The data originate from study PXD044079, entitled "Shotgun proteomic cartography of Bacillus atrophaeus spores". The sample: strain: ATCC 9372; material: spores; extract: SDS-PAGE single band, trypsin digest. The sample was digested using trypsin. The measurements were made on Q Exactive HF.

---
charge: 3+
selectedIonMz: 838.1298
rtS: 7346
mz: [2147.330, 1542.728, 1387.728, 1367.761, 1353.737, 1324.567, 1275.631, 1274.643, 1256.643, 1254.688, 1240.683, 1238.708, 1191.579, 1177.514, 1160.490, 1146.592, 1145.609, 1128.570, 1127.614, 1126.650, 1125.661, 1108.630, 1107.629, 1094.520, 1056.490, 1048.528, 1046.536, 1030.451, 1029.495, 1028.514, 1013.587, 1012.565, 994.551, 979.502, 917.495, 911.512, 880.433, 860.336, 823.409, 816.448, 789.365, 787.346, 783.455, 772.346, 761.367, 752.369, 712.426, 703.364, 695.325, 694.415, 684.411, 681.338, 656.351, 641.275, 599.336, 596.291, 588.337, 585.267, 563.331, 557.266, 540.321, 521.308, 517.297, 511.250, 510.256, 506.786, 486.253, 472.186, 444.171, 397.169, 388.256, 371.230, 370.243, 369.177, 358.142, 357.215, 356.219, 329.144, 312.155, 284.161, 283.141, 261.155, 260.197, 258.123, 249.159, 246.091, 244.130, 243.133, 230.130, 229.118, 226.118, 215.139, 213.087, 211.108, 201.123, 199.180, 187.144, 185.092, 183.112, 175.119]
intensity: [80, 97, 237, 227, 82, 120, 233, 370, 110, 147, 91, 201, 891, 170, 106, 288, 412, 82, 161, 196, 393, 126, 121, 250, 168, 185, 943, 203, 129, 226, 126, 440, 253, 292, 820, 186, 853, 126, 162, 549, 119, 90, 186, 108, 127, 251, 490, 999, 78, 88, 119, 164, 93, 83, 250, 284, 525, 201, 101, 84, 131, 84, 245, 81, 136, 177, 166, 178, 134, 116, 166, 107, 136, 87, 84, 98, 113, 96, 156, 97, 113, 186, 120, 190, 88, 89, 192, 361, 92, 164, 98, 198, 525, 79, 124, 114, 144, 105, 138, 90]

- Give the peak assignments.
  187.14 internal-TL-CO, 201.12 internal-EV-CO, 211.11 internal-EV-H2O, 215.14 internal-TL, 226.12 b2-H2O, 229.12 internal-EV, 243.13 internal-LE, 244.13 b2, 260.20 y2, 329.14 internal-AEQ, 356.22 internal-LEL, 357.22 b3, 370.24 y3-H2O, 371.23 y3-NH3, 388.26 y3, 444.17 internal-DAEQ, 486.25 b4, 506.79 b9++, 517.30 y4, 563.33 b10++, 588.34 y5, 599.34 b5, 694.42 b6-H2O, 703.36 y6, 712.43 b6, 783.46 b7, 816.45 y7, 911.51 b8, 917.50 y8, 994.55 b9-H2O, 1012.57 b9, 1028.51 y9-H2O, 1029.50 y9-NH3, 1046.54 y9, 1107.63 b10-H2O, 1108.63 b10-NH3, 1125.66 b10, 1127.61 y10-H2O, 1128.57 y10-NH3, 1145.61 y10, 1256.64 y11-H2O, 1274.64 y11, 1367.76 b12, 1387.73 y12

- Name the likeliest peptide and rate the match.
  - DKLELIAQTLLEVETLDAEQIK, probability 99%
Another precursor seems to contribute: WAMPEMNIGFFPDVGAAC[Carbamidomethyl]FLNK/3 at m/z 839.06, with 258.12 b2, 261.16 y2, 521.31 y4, 681.34 y5, 823.41 y7, 880.43 y8, 979.50 y9, 1030.45 b9, 1177.51 b10, 1191.58 y11